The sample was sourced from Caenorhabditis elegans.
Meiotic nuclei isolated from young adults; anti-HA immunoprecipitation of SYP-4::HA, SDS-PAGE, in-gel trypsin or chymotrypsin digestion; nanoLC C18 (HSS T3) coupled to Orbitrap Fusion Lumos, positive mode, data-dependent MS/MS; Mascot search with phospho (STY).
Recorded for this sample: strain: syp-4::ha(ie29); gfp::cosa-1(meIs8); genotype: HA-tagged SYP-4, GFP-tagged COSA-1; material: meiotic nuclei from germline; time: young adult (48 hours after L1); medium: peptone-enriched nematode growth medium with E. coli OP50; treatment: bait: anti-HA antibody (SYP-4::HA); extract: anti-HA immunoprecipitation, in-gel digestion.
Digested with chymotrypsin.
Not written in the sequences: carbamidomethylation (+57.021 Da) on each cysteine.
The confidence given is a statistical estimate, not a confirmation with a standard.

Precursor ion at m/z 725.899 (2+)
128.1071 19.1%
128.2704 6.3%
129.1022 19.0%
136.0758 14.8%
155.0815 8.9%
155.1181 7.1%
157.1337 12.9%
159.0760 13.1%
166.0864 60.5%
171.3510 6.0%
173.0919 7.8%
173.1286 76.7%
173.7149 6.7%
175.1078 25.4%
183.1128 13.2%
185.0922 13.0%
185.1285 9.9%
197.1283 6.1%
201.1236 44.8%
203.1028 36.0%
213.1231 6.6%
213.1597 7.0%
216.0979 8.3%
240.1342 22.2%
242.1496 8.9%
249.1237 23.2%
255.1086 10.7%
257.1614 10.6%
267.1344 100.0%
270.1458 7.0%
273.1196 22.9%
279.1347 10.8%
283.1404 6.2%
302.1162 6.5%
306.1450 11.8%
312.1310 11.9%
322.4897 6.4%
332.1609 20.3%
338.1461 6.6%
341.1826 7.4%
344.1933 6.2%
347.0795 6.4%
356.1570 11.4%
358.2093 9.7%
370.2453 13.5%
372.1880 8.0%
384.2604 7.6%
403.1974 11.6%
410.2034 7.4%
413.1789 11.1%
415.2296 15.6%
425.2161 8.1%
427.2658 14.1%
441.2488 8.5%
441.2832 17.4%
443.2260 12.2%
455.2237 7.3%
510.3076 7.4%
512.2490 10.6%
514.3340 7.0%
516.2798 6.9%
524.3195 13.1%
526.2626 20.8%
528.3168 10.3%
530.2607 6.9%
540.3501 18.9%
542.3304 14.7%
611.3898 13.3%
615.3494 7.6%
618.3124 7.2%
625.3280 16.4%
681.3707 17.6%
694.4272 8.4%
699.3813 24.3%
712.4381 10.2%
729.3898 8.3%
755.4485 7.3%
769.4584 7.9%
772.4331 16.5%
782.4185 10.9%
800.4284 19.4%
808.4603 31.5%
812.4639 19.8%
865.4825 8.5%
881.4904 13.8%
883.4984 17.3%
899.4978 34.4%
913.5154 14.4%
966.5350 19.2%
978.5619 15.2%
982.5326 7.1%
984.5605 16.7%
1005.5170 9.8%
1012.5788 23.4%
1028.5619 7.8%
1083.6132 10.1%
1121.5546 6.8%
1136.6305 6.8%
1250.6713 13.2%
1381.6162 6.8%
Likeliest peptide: VTGGGTGIGKAIATTF (confidence 50%); alternatively VTGGGTGLGKAIATTF (confidence 50%)
These differ only by I and L, which have the same mass.
Observed mass: 1449.783 Da
Assigned peaks for the leading candidate: 166.0864 -> y1, 173.1286 -> a2, 183.1128 -> b2-H2O, 201.1236 -> b2, 216.0979 -> internal-TGG, 240.1342 -> b3-H2O, 249.1237 -> y2-H2O, 257.1614 -> internal-GKA, 267.1344 -> y2, 273.1196 -> internal-TGGG, 344.1933 -> a5, 370.2453 -> internal-IGKA, 372.1880 -> b5, 384.2604 -> internal-KAIA, 441.2488 -> b11-H2O++, 455.2237 -> b6-H2O, 512.2490 -> b7-H2O, 530.2607 -> b7, 625.3280 -> b8-H2O, 808.4603 -> y8, 881.4904 -> b11-H2O, 899.4978 -> b11, 978.5619 -> y10, 1012.5788 -> b12, 1083.6132 -> b13, 1136.6305 -> y12, 1250.6713 -> y14